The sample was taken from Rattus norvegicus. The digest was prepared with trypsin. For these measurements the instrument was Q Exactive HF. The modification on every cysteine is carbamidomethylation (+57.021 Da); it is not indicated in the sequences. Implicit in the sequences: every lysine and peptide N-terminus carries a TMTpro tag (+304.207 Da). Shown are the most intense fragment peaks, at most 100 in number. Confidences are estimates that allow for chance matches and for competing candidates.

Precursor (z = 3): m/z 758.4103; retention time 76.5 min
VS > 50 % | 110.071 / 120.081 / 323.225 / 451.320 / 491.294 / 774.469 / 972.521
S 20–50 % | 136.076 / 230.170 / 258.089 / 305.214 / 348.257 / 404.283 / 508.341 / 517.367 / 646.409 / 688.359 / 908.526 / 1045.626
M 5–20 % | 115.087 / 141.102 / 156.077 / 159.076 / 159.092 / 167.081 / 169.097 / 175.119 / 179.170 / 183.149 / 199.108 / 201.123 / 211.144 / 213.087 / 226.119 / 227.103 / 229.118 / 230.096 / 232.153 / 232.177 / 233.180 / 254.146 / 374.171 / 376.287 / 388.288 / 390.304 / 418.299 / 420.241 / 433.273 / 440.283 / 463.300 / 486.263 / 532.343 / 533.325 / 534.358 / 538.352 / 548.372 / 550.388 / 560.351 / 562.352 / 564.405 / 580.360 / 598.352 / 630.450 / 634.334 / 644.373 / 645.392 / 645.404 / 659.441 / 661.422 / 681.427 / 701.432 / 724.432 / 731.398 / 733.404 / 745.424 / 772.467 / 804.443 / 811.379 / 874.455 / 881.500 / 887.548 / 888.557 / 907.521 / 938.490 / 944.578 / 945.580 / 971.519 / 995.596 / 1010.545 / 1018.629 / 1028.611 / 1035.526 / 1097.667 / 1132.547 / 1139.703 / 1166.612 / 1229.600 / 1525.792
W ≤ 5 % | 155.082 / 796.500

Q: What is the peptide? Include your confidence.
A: VIEQLGTPCPEFM[Oxidation]K
Certainty: 0.99

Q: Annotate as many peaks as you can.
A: immonium F at 120.081, cleaved tag at 305.214, internal-PEF at 374.171, a1 at 376.287, b1 at 404.283, y1 at 451.320, y5^2 at 486.263, b2 at 517.367, y2-CH4SO at 534.358, y2 at 598.352, b3 at 646.409, y3-CH4SO at 681.427, y3 at 745.424, b4 at 774.469, b5 at 887.548, y5-CH4SO at 907.521, b6 at 944.578, y5 at 971.519, b7 at 1045.626

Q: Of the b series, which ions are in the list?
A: b1, b2, b3, b4, b5, b6 and b7.

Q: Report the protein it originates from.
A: Mitogen-activated protein kinase 8 (Mapk8, P49185), residues 237 to 250; it is shared, with other genes numbering 3.